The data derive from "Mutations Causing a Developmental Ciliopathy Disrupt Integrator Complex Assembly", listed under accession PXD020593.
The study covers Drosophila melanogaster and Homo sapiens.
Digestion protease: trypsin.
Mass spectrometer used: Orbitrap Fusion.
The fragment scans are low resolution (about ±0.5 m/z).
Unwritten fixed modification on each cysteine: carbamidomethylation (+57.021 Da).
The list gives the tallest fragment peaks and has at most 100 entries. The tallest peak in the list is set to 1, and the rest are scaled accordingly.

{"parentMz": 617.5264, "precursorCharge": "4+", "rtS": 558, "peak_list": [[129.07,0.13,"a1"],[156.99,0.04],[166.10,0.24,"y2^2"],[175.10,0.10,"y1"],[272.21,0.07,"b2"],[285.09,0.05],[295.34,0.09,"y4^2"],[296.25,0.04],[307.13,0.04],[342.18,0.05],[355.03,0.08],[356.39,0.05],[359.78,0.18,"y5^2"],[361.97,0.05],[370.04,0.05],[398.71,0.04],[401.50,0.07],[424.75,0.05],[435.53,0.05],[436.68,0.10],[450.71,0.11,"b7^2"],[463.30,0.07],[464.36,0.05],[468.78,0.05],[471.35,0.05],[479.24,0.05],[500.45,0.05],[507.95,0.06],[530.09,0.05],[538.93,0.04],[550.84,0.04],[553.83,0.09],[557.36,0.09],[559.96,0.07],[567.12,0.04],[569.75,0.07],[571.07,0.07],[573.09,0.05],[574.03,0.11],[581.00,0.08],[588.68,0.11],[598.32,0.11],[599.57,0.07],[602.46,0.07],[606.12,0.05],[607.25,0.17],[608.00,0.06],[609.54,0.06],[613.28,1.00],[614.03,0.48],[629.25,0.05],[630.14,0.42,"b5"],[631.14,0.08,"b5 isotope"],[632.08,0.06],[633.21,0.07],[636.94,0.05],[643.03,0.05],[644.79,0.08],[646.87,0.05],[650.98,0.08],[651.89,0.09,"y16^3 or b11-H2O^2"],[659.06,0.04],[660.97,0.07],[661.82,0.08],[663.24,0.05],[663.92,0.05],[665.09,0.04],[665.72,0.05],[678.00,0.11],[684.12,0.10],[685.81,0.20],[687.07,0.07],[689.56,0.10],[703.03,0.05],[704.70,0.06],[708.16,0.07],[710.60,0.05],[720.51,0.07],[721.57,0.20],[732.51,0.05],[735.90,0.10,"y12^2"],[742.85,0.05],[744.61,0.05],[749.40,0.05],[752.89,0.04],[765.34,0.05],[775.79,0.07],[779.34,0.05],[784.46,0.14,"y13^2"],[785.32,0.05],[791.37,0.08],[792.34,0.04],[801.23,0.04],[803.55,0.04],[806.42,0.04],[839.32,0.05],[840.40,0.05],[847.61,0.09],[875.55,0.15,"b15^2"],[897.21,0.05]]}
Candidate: RDENDNRPPPENEADEEERR (confidence 99%)
Mods: none
Calculated monoisotopic mass: 2466.0756 Da
Intensity explained: 21%
Neutral mass: 2466.076 Da